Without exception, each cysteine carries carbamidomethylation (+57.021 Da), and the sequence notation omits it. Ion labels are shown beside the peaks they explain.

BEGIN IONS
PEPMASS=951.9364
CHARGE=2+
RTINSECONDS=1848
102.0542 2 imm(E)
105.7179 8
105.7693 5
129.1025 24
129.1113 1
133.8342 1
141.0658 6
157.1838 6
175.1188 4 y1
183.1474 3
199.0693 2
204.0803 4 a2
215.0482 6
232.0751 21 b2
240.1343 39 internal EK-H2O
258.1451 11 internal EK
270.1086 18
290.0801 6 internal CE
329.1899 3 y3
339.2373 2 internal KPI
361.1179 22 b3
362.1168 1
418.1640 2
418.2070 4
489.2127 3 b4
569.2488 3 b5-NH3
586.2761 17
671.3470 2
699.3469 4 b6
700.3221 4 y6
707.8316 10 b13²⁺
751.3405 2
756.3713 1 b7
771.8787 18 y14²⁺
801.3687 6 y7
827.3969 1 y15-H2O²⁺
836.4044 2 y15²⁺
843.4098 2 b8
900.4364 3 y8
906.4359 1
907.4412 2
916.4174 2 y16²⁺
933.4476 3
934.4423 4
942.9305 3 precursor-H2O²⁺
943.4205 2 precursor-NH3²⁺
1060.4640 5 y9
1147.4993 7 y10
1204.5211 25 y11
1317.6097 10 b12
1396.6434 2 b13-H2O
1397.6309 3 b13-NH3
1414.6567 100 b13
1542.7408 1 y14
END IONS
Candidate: ACEKPIGSCVTNPCGPR - confident, 99%
PTMs: only the fixed ones
Monoisotopic mass: 1901.8546 Da
Precursor error: +1.9 ppm
Matched intensity: 74%
Backbone bonds with an ion: 14 of 16
From protein: Keratin, type I cuticular Ha3-II (KRT33B, Q14525)
Location: 377-393
Precursor neutral mass: 1901.858 Da
Specificity: one end was not made by the enzyme
Order not shown by the fragments: P5-I6, G15-P16

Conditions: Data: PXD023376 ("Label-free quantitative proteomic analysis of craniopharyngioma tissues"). The analysed material came from Homo sapiens. Conditions of this sample: material: tumor tissue; clinical group: adamantinomatous craniopharyngioma. Proteolysis was carried out with trypsin. Instrument: Q Exactive Plus (fragmentation by HCD).